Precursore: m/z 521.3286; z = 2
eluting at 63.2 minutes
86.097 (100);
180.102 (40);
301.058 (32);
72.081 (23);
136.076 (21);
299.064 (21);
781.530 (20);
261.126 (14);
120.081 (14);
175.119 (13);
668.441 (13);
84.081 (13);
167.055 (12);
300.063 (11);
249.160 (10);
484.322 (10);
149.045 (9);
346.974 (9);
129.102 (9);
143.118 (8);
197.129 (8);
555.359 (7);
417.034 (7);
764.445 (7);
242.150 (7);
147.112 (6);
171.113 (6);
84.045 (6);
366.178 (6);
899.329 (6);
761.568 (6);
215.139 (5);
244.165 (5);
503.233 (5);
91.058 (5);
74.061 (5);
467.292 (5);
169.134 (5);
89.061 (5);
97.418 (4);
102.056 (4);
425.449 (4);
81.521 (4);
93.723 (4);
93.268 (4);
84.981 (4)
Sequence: LM(+15.99)LLAPVIR - very strong
Molecular formula: C48H88N12O11S
Calculated monoisotopic mass: 1040.6416 Da
Precursor error: +1.0 ppm
Backbone bonds with an ion: 5 of 8
Measured neutral mass: 1040.643 Da
Stretches of unproven order: L1-M2, P6-I8
Marked peaks: immonium L/I at 86.097 | immonium V at 72.081 | y7 at 781.530 | b2 at 261.126 | y1 at 175.119 | y6 at 668.441 | y4 at 484.322 | b2-CH4SO at 197.129 | y5 at 555.359 | y4-NH3 at 467.292

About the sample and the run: Proteolysis: trypsin. Setup: Q Exactive, HCD.